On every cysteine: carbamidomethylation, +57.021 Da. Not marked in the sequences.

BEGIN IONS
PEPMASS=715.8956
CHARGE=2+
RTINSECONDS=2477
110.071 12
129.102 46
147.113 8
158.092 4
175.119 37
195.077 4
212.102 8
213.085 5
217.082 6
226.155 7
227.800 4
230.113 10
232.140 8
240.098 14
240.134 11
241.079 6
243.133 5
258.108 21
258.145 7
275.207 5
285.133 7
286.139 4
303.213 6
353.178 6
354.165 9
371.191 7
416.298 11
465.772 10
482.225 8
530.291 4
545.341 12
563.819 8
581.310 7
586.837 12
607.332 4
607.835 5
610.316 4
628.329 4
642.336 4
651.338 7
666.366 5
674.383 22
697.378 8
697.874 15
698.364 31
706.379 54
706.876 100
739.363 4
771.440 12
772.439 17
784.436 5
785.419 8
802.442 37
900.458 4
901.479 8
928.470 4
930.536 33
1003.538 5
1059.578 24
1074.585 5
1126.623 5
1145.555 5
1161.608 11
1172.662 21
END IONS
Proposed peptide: VGISAENKEVEKK (strong)
Mass error: -0.7 ppm
Bond coverage: 7 of 12
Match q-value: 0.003
Source protein: PSME3-interacting protein (Psme3ip1, Q91WE2)
Position in protein: 122-134
Species: Mus musculus
Measured neutral mass: 1429.777 Da
Residues whose order the peaks leave open: G2-I3, E6-E9, V10-E11
Peak assignments: y1 (147.113) | y2 (275.207) | y8 (1003.538) | y9 (1074.585) | y10 (1161.608) | y10^2 (581.310) | y12^2 (666.366) | b9 (928.470) | a2 (129.102)

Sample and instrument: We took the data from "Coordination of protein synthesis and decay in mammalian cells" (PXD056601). Source species: Mus musculus. The protease here was trypsin. Tandem mass spectra were obtained on Orbitrap Exploris 480 by means of HCD fragmentation.